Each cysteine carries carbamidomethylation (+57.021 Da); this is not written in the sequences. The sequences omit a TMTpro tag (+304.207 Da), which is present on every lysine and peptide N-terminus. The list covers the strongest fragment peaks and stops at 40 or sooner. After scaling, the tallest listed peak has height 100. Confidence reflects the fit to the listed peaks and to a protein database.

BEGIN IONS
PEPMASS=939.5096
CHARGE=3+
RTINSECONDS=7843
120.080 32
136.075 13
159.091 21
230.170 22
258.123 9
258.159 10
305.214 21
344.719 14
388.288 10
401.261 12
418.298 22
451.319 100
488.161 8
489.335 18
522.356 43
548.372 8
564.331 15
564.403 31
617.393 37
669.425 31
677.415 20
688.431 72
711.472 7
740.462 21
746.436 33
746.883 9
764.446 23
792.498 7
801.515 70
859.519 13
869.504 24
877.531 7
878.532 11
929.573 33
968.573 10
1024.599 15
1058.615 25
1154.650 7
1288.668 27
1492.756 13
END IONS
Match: LAQALQEDDFGVAWVEAFAK (confidence 99%)
Formula: C118[13C]14H200N26[15N]4O37
Precursor mass error: +1.0 ppm
Share of listed intensity explained: 70%
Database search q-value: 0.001
Source protein: Something about silencing protein 10 (Utp3, Q9JI13)
Protein positions: 168-187
Measured neutral mass: 2815.507 Da
Interpreted peaks:
| m/z | ion |
|---|---|
| 451.319 | y1 +K |
| 522.356 | y2 +A |
| 669.425 | y3 +F |
| 740.462 | y4 +A |
| 869.504 | y5 +E |
| 968.573 | y6 +V |
| 1154.650 | y7 +W |
| 418.298 | b1 +L |
| 489.335 | b2 +A |
| 617.393 | b3 +Q |
| 688.431 | b4 +A |
| 801.515 | b5 +L |
| 929.573 | b6 +Q |
| 1058.615 | b7 +E |
| 1288.668 | b9 +DD |
| 1492.756 | b11 +FG |
| 258.123 | internal-AW |
| 488.161 | internal-QEDD |
| 120.080 | imm. F |
| 159.091 | imm. W |
| 305.214 | intact tag |

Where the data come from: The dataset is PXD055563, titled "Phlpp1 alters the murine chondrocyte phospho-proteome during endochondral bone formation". In terms of species, the sample is from Mus musculus. For digestion, trypsin was used. The instrument in this experiment was Orbitrap Fusion Lumos.